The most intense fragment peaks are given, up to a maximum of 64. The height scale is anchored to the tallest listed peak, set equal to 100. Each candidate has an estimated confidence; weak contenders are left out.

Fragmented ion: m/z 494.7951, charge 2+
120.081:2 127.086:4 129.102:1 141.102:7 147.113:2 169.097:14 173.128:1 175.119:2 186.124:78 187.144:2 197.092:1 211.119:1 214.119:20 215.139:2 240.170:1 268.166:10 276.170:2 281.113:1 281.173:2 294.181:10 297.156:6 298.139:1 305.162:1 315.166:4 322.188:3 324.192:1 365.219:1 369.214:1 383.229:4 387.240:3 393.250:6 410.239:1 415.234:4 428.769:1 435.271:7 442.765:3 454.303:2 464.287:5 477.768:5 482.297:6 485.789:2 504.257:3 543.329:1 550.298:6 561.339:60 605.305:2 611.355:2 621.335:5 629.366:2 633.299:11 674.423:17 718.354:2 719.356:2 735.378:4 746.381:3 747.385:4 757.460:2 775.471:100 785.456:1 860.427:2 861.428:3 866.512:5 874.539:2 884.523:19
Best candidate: NVTLPAVFK
Probability: 99%
Could also be: none in contention
Modified residues: none | Calculated monoisotopic mass: 987.5753 Da | Error: +0.3 ppm | Matched intensity: 75% | Backbone bonds with an ion: 8 of 8 | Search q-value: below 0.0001 | Precursor neutral mass: 987.576 Da
Peak assignments:
120.081: imm F
129.102: y1-H2O
141.102: int. PA-CO
147.113: y1
169.097: int. PA
186.124: a2
187.144: int. TL-CO
197.092: b2-NH3
214.119: b2
215.139: int. TL
268.166: int. PAV
276.170: y2-H2O
281.173: y5^2
294.181: y2
297.156: b3-H2O
298.139: b3-NH3
315.166: b3
383.229: int. TLPA
393.250: y3
410.239: b4-H2O
415.234: int. PAVF
428.769: y8-H2O^2
464.287: y4
485.789: precursor-H2O^2
561.339: y5
674.423: y6
757.460: y7-H2O
775.471: y7
874.539: y8
Looks chimeric with: ARFEELNADLFR/3 at m/z 494.26, with y1 175.119, y2 322.188, y3 435.271, b4 504.257, y4 550.298, y5 621.335, b5 633.299, y6 735.378, b6 746.381, b7 860.427

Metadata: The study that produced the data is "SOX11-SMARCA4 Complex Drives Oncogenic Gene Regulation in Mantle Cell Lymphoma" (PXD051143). The biological material was derived from Homo sapiens. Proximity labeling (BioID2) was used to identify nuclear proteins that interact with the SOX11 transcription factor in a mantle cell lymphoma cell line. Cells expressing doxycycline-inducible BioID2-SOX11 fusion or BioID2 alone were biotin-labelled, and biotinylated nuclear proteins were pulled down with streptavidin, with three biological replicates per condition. Experimental condition: strain: JVM2; material: nuclear protein extract; genotype: BioID2-SOX11 fusion; treatment: doxycycline 0.1 ug/mL and biotin 50 uM; time: 24 h; extract: streptavidin pull-down of biotinylated proteins. The digest was prepared with trypsin. Spectra were recorded on Orbitrap Fusion Lumos using HCD fragmentation.